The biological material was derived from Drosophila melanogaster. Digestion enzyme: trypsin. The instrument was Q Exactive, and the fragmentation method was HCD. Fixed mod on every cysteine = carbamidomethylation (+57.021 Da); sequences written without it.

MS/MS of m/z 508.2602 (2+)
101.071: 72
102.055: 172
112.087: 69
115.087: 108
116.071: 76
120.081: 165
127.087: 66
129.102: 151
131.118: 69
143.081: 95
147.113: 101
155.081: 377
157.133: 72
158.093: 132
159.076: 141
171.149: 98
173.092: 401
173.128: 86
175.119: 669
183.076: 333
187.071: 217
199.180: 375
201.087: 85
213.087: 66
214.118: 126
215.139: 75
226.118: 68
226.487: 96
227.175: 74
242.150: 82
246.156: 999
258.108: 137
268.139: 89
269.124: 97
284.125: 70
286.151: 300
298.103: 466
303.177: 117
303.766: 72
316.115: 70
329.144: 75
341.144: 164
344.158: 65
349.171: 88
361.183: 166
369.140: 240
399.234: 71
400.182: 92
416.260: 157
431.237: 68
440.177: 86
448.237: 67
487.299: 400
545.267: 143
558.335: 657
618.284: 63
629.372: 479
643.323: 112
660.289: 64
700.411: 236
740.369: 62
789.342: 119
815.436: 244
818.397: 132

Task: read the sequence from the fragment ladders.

Precursor m/z = 508.2602, charge = 2+, neutral mass = 1014.506 Da.

The y ions, taken from the C-terminus, build up from water plus a proton (19.018):
y1 175.119: +156.101 = R
y2 303.177: +128.058 = Q
y3 416.260: +113.083 = L/I
y4 487.299: +71.039 = A
y5 558.335: +71.036 = A
y6 629.372: +71.037 = A
y7 700.411: +71.039 = A
y8 815.436: +115.025 = D
Whole peptide (MH+) minus the last y ion: 200.08 = a gap that may be A + E (this step gives no order)

From the N-terminus, the b series, with one proton (1.007) as its origin:
b2 201.087: +200.080 = a gap that may be A + E (this step gives no order)
b3 316.115: +115.028 = D

The steps fix [gap 200.080]DAAAALQR, where a mass stands for residues that they leave open. Leu and Ile weigh the same, so both are written L.

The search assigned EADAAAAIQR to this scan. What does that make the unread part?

EA weighs 200.080, for the gap of 200.080.
The peptide's calculated mass is 1014.509 Da.

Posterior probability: 99%
Peak assignments: imm(Q) = 101.07 | a1 = 102.06 | imm(R-NH3) = 112.09 | internal-AA-CO = 115.09 | internal-AA = 143.08 | y1-NH3 = 158.09 | internal-AD-CO = 159.08 | a2 = 173.09 | y1 = 175.12 | b2-H2O = 183.08 | internal-AD = 187.07 | b2 = 201.09 | internal-AAA = 214.12 | internal-IQ = 242.15 | internal-ADA = 258.11 | y2-NH3 = 286.15 | b3-H2O = 298.10 | y2 = 303.18 | b3 = 316.12 | internal-ADAA = 329.14 | b4-H2O = 369.14 | y3-NH3 = 399.23 | y3 = 416.26 | b5-H2O = 440.18 | y4 = 487.30 | y5 = 558.34 | y6 = 629.37 | y7 = 700.41 | y8 = 815.44